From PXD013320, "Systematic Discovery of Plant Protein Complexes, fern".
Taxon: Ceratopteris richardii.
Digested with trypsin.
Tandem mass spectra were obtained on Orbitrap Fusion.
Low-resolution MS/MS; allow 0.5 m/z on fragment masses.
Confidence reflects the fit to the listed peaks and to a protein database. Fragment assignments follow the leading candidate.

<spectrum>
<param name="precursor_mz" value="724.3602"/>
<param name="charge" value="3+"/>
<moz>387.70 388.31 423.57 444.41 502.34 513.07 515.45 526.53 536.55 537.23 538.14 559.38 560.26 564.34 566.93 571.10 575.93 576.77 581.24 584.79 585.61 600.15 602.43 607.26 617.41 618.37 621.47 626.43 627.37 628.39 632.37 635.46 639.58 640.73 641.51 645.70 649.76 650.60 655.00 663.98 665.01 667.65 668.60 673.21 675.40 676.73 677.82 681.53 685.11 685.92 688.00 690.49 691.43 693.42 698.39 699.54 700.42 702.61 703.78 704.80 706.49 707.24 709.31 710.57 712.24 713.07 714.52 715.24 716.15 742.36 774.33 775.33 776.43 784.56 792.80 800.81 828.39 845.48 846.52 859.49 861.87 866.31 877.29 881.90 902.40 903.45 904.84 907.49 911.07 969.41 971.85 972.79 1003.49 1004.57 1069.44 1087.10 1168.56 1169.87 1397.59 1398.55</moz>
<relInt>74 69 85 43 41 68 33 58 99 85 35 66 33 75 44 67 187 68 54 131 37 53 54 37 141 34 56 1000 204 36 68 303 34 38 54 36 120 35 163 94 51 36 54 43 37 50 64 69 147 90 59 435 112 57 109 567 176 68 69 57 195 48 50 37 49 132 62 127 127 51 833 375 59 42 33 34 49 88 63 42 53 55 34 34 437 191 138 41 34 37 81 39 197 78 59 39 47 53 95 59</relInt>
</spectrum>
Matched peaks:
- 564.34: y6
- 774.33: y8 +PI
- 845.48: y9 +A
- 423.57: y9(2+)
- 902.40: y10 +G
- 1003.49: y11 +T
- 502.34: y11(2+)
- 602.43: y13(2+) +TV
- 971.85: y19(2+)
- 1069.44: b9
- 1168.56: b10 +V
- 584.79: b10(2+)
- 635.46: b11(2+) +T
- 663.98: b12(2+) +G
- 1397.59: b13 +A
- 699.54: b13(2+)
- 575.93: b10-H2O(2+)
- 626.43: b11-H2O(2+)
- 655.00: b12-H2O(2+)
- 690.49: b13-H2O(2+)
- 775.33: y8 M+1
- 903.45: y10 M+1
- 1004.57: y11 M+1
- 1398.55: b13 M+1
Best candidate: VEWTEHSVTVTGAPIDASSGK, probability 0.99
PTMs: none; Elemental formula: C94H147N25O34; Calculated monoisotopic mass: 2170.0542 Da